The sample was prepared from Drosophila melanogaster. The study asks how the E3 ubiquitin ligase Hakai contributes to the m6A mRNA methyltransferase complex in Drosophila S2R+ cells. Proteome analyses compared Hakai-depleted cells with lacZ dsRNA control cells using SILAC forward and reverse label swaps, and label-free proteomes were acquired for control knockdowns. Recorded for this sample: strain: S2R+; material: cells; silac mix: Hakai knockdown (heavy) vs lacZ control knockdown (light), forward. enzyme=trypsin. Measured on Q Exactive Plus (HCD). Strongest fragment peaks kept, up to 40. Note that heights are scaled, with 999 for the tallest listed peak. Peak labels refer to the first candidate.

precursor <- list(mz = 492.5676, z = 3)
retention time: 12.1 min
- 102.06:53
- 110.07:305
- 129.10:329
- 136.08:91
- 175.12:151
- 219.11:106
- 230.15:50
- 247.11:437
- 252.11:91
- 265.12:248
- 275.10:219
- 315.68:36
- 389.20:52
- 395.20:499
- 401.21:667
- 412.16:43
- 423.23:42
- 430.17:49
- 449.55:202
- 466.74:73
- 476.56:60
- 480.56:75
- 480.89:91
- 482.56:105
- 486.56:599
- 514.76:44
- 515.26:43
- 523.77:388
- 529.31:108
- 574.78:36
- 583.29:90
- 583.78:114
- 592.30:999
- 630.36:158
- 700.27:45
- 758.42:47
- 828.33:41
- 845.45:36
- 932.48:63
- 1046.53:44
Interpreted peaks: 175.12 (y1 +R); 401.21 (y3 +PE); 529.31 (y4 +K); 630.36 (y5 +T); 315.68 (y5 2+); 758.42 (y6 +Q); 845.45 (y7 +S); 423.23 (y7 2+); 932.48 (y8 +S); 466.74 (y8 2+); 1046.53 (y9 +N); 523.77 (y9 2+); 592.30 (y10 2+ +H); 395.20 (y10 3+); 449.55 (y11 3+ +Y); 430.17 (b3 +[Acetyl]-SYH); 514.76 (y9-H2O 2+); 515.26 (y9-NH3 2+); 583.29 (y10-H2O 2+); 583.78 (y10-NH3 2+); 275.10 (b2-H2O); 412.16 (b3-H2O); 700.27 (b6-H2O); 828.33 (b7-H2O); 102.06 (a1); 265.12 (a2); 486.56 (p-H2O 3+); 230.15 (internal TK); 252.11 (internal HN); 110.07 (imm(H)); 136.08 (imm(Y))
Peptide candidates:
#1 [Acetyl]-SYHNSSQTKPER (confidence 85%)
#2 anything else (confidence 15%)
PTMs: acetylation on the N-terminus; Elemental formula: C61H94N20O23; Calculated mass: 1474.6801 Da; Error: +0.6 ppm; Share of listed intensity explained: 81%; Cleavages seen: 10 of 11; Observed mass: 1474.681 Da; Order not fixed by the main ion series: P10-E11